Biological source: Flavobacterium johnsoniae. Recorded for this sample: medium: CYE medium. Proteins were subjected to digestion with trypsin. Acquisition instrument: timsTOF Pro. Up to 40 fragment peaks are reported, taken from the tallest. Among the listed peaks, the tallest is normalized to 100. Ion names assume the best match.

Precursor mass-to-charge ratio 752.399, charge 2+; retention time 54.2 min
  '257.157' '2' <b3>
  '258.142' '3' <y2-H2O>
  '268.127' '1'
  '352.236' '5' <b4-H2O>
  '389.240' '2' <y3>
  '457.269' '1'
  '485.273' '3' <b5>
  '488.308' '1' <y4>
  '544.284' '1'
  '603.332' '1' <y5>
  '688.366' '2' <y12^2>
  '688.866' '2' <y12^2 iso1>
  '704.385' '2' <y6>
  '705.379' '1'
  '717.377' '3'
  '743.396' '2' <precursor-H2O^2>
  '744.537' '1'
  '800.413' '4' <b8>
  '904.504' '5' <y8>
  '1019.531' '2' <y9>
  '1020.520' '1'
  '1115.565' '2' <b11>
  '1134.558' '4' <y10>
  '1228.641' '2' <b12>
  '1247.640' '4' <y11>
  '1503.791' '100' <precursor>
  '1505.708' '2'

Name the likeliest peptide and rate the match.
AGKLDDSITDVIEK
How sure: 0.99

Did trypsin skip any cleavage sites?
It contains 1, located after K3.